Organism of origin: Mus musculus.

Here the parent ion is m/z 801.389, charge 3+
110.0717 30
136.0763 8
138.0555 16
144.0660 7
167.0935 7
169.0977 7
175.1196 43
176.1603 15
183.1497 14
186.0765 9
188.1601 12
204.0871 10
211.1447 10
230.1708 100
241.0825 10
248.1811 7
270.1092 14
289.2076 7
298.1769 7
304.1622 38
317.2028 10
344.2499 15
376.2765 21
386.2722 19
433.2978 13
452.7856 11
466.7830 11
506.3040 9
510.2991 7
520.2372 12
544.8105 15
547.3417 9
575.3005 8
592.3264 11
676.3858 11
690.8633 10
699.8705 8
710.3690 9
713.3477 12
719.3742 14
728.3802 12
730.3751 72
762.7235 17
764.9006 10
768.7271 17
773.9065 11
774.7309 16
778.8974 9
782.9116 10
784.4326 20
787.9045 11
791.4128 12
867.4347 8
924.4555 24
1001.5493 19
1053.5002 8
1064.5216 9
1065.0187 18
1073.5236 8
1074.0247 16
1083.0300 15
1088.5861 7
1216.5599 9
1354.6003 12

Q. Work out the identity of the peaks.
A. {"cleaved tag": 230.1708, "y6+": 730.3751, "y1+": 175.1196, "y2+": 304.1622, "H immonium": 110.0717, "y8+": 924.4555, "precursor-H3PO4+++": 768.7271, "b7-H3PO4++": 544.8105, "int. PL-CO": 183.1497, "b10-H3PO4++": 719.3742, "y4+": 520.2372, "y6-NH3+": 713.3477, "b5++": 466.7830, "b11-H3PO4++": 787.9045, "int. PL": 211.1447, "b1+": 317.2028, "b9-H3PO4++": 690.8633, "y10+": 1216.5599, "b4+": 575.3005, "y9+": 1053.5002, "Y immonium": 136.0763, "y7+": 867.4347, "int. PLS": 298.1769, "b6++": 510.2991, "a1+": 289.2076}

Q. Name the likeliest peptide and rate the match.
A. [TMT6plex]-SGSNK[TMT6plex]SS[Phospho]YEGHPLSEER (confidence 0.95) or [TMT6plex]-SGSNK[TMT6plex]S[Phospho]SYEGHPLSEER (confidence 0.05)
The doubt is over which residue is modified.

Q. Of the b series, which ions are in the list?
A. b1, b4, b5 and b6.

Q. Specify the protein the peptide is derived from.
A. Secretogranin-1 (Chgb, P16014), residues 295 to 311.